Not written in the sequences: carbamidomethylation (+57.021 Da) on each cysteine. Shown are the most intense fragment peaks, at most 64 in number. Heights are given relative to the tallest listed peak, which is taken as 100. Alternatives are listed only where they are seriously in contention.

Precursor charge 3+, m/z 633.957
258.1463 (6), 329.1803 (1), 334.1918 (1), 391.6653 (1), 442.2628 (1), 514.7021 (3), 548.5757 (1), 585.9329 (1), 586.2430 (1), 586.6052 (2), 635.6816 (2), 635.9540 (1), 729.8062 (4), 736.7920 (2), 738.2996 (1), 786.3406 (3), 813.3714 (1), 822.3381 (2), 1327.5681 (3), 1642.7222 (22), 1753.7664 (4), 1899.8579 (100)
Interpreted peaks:
1327.5681: y14+
729.8062: y15++
786.3406: y16++
1642.7222: y17+
258.1463: b3+
329.1803: b4+
442.2628: b5+
1753.7664: b19+
1899.8579: precursor+
Best candidate: SGIAIMTSGGDAAGMNPAIK, carrying a calcium ion in place of two protons (+37.947 Da) at an undetermined site
Match confidence: 40%
Observed mass: 1898.849 Da

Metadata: The sample was taken from Akkermansia muciniphila ATCC BAA-835. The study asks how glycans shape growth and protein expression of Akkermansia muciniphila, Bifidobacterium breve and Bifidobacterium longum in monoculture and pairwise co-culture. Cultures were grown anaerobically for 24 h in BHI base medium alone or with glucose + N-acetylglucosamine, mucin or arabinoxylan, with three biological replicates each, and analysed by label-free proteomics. Recorded for this sample: strain: ATCC BAA-835; treatment: monoculture; medium: BHI base medium; material: cell pellet; time: 24 h. Protein digestion was performed with trypsin. Acquisition instrument: timsTOF Pro.